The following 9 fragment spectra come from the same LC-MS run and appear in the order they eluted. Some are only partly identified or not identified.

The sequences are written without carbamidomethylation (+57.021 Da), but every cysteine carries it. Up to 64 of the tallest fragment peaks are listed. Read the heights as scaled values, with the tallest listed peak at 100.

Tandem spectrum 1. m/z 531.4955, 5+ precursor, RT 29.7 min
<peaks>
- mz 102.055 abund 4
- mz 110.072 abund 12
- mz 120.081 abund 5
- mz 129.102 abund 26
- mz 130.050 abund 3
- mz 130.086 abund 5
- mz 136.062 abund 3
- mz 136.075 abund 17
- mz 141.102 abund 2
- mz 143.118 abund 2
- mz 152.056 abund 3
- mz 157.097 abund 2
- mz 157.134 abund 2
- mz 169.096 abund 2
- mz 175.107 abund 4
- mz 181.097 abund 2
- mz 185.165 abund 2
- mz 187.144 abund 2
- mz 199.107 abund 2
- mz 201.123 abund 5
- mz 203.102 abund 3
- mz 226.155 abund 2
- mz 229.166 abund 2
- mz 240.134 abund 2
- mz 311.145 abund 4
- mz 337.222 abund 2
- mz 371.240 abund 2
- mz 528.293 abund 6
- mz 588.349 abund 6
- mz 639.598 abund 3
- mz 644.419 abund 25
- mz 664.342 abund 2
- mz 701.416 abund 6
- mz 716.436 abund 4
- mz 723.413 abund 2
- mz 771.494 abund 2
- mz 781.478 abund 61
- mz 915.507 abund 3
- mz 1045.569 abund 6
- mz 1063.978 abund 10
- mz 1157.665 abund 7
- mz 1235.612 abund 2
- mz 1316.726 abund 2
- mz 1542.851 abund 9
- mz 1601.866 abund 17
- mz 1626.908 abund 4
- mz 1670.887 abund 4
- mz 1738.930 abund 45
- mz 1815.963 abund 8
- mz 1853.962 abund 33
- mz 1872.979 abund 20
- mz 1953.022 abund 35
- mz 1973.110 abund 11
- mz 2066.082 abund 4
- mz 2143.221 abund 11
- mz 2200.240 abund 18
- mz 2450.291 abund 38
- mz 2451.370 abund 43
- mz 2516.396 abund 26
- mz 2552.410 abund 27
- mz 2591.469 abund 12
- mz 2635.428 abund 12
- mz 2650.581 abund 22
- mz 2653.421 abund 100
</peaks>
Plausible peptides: {"TTTRKIVDGRVVSETNDTRVLRH": 0.90}
Elemental formula: C110H193N39O37
Calculated mass: 2652.4420 Da
Protein: Keratin, type I cytoskeletal 18 (Krt18, P05784)
Interpreted peaks: y6 781.478, y15 1738.930, y21 2451.370, y17 1953.022, y16 1853.962, y22 2552.410, b17 1872.979, Imm-H 110.072, b14 1542.851, b5 588.349, a2 175.107, b15-NH3 1626.908, Imm-E 102.055, y18 2066.082, b2 203.102, y11++ 664.342

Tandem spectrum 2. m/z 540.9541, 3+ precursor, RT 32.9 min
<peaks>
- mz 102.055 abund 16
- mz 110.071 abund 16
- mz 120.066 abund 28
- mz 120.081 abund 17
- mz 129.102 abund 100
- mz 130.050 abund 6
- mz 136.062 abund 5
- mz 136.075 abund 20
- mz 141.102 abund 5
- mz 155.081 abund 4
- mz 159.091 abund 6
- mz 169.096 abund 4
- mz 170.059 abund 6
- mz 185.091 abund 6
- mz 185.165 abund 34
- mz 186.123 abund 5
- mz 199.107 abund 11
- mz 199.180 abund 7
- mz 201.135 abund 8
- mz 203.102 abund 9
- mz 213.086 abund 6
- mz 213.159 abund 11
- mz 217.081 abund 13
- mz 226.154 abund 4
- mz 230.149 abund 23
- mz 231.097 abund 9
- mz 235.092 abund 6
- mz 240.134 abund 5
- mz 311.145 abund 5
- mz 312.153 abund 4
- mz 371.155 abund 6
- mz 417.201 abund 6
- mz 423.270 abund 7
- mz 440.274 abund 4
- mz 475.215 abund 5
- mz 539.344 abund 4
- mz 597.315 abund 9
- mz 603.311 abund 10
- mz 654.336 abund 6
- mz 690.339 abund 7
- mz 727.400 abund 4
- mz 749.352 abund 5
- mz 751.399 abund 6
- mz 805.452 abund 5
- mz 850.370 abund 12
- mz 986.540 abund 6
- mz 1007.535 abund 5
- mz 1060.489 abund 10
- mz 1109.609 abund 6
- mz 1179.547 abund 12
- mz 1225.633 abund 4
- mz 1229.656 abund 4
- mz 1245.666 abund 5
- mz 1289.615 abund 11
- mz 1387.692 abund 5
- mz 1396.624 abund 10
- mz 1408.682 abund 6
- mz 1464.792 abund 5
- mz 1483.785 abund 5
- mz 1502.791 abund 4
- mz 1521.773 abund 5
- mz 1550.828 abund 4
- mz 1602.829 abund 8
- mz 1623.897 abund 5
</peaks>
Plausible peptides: {"VITKPDVYKSPASDT": 0.99}
Elemental formula: C72H117N17O25
Calculated mass: 1619.8407 Da
Protein: Nascent polypeptide-associated complex subunit alpha (Naca, Q60817)
Interpreted peaks: a2 185.165, y1 120.066, Imm-Y 136.075, y1-H2O 102.055, y2-H2O 217.081, y11 1179.547, y12-H2O 1289.615, b2 213.159, int PDVYK 603.311, int PDVYKS 690.339, y13 1408.682, y2 235.092, b14++ 751.399, y12++ 654.336, int PASD 371.155, y14 1521.773, int PDVY 475.215, b14-H2O 1483.785, b5 539.344, int PDV 312.153

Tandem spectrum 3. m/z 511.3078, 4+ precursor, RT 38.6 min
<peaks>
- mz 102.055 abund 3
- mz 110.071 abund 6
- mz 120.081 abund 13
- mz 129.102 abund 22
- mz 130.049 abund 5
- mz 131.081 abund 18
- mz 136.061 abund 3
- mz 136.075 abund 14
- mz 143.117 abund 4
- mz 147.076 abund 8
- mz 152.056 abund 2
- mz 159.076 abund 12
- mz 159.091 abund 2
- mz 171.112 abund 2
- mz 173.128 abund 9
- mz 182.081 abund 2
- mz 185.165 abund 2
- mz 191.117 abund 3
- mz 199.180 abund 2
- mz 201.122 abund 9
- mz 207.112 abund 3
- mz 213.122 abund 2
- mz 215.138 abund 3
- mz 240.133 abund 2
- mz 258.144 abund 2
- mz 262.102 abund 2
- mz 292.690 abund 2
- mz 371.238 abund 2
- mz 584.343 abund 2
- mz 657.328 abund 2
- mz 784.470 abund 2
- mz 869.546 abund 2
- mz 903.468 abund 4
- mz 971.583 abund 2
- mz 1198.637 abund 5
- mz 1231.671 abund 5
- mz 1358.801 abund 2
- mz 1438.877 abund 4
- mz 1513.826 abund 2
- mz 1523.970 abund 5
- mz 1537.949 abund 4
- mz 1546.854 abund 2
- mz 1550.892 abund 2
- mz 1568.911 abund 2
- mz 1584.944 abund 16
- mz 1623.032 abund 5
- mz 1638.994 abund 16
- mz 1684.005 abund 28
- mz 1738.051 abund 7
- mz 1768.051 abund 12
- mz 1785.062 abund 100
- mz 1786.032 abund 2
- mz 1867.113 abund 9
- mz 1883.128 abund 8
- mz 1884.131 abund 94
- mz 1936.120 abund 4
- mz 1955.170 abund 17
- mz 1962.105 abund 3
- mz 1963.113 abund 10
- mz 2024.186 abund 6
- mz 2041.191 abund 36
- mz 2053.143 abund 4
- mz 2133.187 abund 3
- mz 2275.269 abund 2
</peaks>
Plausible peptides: {"SAVTVKSAIRRLKELKDQ": 0.90}
Elemental formula: C88H160N28O27
Calculated mass: 2041.2008 Da
Protein: Large ribosomal subunit protein eL43 (Rpl37a, P61514)
Interpreted peaks: y15 1785.062, y16 1884.131, y14 1684.005, a2 131.081, y17 1955.170, y13 1584.944, y15-NH3 1768.051, b2 159.076, int VT 201.122, int VT-CO 173.128, y16-NH3 1867.113, y1 147.076, y1-NH3 130.049, int AV-CO 143.117, Imm-E 102.055, int AV 171.112, y2 262.102, y9-H2O++ 584.343, y13-NH3++ 784.470, b3 258.144, b3-H2O 240.133

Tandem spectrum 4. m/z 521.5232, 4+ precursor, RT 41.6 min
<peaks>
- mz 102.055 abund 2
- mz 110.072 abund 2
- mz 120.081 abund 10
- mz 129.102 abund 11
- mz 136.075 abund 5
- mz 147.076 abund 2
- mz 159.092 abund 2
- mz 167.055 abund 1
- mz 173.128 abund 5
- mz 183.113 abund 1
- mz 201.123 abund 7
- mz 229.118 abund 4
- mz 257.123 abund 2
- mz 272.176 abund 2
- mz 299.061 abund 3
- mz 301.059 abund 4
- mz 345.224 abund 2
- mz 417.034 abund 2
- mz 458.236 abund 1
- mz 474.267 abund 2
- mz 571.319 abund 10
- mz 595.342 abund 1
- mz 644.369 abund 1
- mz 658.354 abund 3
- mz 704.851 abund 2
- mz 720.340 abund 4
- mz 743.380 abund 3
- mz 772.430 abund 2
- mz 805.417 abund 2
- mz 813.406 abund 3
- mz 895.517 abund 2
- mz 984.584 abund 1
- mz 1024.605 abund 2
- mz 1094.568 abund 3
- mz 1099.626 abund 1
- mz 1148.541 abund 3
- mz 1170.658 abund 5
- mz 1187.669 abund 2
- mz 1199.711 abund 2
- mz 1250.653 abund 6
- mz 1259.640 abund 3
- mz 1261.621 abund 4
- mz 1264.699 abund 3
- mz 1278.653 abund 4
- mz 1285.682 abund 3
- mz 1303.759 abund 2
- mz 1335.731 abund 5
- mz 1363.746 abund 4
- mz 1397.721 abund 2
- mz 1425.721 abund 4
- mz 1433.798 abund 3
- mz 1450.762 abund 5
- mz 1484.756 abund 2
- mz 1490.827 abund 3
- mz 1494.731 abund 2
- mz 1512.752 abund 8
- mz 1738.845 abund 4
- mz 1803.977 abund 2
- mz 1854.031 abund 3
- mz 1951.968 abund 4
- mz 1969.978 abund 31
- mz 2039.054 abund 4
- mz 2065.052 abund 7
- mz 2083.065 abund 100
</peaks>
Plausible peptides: {"(ac)-SRRYDSRTTIFSPEGRL": 0.90}
Elemental formula: C89H143N29O29
Calculated mass: 2082.0607 Da
Protein: Proteasome subunit alpha type-4 (Psma4, Q9R1P0)
Interpreted peaks: parent 2083.065, y5 571.319, Imm-F 120.081, b12 1512.752, a10 1250.653, Imm-Y 136.075, b14 1738.845, b10-NH3 1261.621, b11 1425.721, b16 1951.968, b10 1278.653, b5 720.340, y6 658.354, b9-NH3 1148.541, a12 1484.756, b12-H2O 1494.731, y3 345.224, a11 1397.721, y4 474.267, b11-NH3++ 704.851, a1 102.055, y7 805.417

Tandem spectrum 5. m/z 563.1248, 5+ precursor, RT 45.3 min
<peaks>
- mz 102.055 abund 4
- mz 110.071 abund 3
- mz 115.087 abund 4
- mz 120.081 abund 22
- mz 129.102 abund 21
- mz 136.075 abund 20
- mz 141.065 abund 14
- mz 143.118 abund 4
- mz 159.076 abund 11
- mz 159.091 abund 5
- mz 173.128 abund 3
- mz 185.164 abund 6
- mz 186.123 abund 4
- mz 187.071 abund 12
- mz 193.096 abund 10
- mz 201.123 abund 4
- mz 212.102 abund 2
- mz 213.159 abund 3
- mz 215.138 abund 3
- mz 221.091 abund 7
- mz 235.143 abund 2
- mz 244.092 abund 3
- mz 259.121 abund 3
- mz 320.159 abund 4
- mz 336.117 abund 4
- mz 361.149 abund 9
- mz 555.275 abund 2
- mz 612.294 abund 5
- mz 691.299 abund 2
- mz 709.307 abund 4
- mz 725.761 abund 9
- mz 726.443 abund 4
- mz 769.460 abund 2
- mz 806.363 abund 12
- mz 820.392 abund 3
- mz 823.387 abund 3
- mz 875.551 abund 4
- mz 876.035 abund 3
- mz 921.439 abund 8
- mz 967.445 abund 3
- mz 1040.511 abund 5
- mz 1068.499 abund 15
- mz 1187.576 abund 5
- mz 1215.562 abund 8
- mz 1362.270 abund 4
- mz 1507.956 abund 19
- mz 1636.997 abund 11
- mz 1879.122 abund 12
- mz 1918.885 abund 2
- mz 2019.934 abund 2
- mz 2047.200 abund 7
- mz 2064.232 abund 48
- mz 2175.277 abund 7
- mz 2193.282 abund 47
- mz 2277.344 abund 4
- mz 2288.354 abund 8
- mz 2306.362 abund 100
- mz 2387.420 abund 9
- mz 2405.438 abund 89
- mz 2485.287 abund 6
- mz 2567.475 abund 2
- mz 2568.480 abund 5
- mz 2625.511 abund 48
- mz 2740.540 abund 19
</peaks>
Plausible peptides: {"ADGYVLEGKELEFYLRKIKARKGK": 0.90}
Elemental formula: C129H211N35O35
Calculated mass: 2810.5807 Da
Protein: Small ribosomal subunit protein eS8 (Rps8, P62242)
Interpreted peaks: y19 2306.362, y20 2405.438, y17 2064.232, y22 2625.511, y18 2193.282, Imm-F 120.081, y1-H2O 129.102, Imm-Y 136.075, y12 1507.956, y23 2740.540, y15 1879.122, b2 187.071, a2 159.076, y13 1636.997, int GY-CO 193.096, y20-H2O 2387.420, y19-H2O 2288.354, y18-H2O 2175.277, int GY 221.091, y17-NH3 2047.200, int VL-CO 185.164, y21 2568.480, int DGY 336.117, y23-NH3++ 1362.270, y14++ 875.551, int GYV 320.159, Imm-E 102.055, y2-H2O 186.123, int VL 213.159, b3 244.092, y19+++ 769.460

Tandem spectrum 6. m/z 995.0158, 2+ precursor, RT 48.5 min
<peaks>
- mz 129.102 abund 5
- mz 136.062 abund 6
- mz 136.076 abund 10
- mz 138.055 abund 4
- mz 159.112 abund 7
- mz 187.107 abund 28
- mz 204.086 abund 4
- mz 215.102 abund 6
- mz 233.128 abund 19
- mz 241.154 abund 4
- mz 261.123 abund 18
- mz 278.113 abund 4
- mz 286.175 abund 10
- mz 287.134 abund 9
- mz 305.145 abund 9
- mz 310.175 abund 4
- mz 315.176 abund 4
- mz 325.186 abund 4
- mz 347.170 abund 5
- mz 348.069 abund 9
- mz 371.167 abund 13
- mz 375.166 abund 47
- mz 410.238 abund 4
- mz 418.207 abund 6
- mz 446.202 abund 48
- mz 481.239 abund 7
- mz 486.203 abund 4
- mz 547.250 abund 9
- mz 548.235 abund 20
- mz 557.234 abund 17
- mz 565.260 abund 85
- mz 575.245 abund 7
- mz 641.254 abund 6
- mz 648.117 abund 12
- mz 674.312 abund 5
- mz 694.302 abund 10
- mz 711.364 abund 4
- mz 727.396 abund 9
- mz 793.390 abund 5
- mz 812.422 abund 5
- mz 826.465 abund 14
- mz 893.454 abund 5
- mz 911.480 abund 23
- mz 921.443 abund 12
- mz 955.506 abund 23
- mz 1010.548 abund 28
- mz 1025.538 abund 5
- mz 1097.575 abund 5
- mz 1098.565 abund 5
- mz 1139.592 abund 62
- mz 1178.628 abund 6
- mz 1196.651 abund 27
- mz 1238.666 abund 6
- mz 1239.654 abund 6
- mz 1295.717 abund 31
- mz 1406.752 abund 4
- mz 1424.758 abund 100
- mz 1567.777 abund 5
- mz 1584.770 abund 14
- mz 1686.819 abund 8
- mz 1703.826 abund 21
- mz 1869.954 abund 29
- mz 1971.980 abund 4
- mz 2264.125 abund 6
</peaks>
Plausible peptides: {"SVVPSPKVSDTVVEPYNAT": 0.90}
Elemental formula: C88H141N21O31
Calculated mass: 1988.0102 Da
Interpreted peaks: b14 1424.758, y5 565.260, int PYNA 446.202, int PYN 375.166, b13 1295.717, b18 1869.954, b2 187.107, b12 1196.651, y5-NH3 548.235, int PY-CO 233.128, int PY 261.123, Imm-Y 136.076, b3 286.175, y6 694.302, y3-H2O 287.134, y3 305.145, y5-H2O 547.250, y16-NH3 1686.819, a2 159.112, b12-H2O 1178.628, y17-NH3++ 893.454, b11 1097.575, int YN 278.113, b14-H2O 1406.752, int PSPK 410.238

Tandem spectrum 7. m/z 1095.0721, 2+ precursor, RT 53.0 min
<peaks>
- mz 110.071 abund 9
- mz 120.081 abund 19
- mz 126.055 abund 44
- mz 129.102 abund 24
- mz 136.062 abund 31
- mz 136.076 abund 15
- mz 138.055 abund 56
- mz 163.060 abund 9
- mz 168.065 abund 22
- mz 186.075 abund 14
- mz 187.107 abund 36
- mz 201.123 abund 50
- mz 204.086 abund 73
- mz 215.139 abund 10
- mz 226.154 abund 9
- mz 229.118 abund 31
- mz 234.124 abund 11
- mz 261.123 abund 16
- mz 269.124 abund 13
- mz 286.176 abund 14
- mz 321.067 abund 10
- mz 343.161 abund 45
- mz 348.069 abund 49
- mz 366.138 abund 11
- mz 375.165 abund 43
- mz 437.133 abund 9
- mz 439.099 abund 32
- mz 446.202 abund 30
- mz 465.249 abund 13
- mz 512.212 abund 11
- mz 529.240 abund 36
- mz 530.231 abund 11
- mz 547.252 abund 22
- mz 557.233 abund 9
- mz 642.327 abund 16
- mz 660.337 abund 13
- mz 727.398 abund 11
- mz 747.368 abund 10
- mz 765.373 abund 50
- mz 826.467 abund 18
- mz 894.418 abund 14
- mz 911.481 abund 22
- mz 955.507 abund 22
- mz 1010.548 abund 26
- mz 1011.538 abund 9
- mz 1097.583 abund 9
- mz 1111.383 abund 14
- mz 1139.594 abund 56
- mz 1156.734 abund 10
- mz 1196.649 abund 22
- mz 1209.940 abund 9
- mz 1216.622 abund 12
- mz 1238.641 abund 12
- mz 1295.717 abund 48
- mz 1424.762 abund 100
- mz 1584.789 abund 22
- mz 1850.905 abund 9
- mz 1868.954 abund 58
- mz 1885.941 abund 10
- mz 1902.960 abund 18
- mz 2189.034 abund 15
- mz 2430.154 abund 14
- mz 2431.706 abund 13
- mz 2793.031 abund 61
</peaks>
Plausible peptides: {"SVVPSPKVSDTVVEPYNATLS": 0.90}
Elemental formula: C97H157N23O34
Calculated mass: 2188.1263 Da
Interpreted peaks: b14 1424.762, y7 765.373, y2-H2O 201.123, b13 1295.717, int PYN 375.165, b2 187.107, int PYNA 446.202, b12 1196.649, int PYNAT 547.252, Imm-Y 136.076, b3 286.176, y8 894.418, int PYNATL 660.337, y18-H2O 1885.941, y7-H2O 747.368, b11 1097.583

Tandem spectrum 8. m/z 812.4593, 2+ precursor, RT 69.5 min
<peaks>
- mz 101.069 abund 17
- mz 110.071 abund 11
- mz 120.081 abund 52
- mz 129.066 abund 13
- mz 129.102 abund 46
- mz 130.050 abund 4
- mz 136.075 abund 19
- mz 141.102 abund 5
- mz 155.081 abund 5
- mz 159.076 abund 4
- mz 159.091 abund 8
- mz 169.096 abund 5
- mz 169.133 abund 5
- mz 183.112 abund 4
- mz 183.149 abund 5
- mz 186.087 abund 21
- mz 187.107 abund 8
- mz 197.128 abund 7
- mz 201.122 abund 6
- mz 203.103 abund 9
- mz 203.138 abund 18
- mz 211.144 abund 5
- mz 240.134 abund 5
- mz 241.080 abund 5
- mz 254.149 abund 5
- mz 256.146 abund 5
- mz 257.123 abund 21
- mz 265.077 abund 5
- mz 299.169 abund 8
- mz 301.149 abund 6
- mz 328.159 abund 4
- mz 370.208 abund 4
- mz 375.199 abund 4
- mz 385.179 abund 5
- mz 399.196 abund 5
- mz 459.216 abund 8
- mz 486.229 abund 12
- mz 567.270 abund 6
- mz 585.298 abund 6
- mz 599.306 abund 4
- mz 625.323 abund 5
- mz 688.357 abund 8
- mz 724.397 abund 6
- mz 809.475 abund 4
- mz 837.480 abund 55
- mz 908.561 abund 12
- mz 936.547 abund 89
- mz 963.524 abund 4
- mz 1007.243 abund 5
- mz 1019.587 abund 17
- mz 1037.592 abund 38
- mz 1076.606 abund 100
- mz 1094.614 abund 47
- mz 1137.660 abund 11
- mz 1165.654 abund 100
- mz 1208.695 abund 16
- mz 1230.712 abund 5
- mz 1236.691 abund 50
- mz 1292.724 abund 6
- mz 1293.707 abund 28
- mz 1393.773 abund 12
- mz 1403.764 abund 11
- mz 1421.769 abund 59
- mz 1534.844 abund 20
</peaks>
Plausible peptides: {"(ac)-SEPIRVLVTGAAGQIA": 0.99}
Elemental formula: C71H122N20O23
Calculated mass: 1622.8992 Da
Protein: Malate dehydrogenase, cytoplasmic (Mdh1, P14152)
Interpreted peaks: b11 1165.654, b10-H2O 1076.606, b8 936.547, b14 1421.769, b7 837.480, b12 1236.691, b10 1094.614, b9 1037.592, b13 1293.707, int GQ 186.087, int AGQ 257.123, b15 1534.844, y2 203.138, b9-H2O 1019.587, Imm-Q 101.069, a12 1208.695, int GA 129.066, a14 1393.773, y12-H2O 1137.660, b14-H2O 1403.764, y8 688.357, int GQI 299.169, int VT 201.122, int TGAA 301.149, b6 724.397, int PI-CO 183.149, b2-H2O 241.080, int PI 211.144, b5 625.323, y4-H2O 370.208, int TG 159.076, b1 130.050, int VT-H2O 183.112, int AAGQ 328.159

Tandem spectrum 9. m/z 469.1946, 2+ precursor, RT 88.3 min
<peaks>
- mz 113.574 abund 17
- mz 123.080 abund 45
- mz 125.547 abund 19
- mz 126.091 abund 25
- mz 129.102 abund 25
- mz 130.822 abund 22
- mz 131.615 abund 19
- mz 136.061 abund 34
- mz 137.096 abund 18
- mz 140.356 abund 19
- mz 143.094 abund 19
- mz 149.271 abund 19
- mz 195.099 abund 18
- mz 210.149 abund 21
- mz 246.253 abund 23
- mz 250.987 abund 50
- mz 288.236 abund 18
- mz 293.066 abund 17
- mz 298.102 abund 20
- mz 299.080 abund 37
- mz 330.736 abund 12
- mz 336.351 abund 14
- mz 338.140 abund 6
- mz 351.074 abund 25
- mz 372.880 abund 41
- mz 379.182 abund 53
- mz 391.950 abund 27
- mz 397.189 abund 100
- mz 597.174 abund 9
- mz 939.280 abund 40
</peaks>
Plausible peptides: {"KSGGGGCGGGGS": 0.60}
Interpreted peaks: none

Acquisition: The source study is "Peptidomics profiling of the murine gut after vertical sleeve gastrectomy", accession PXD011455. This one is from Mus musculus. Experimental condition: extract: 80% acetonitrile supernatant, HLB solid phase extraction, reduced and alkylated peptides. Enzyme field: none; sample not digested. Instrument: Q Exactive.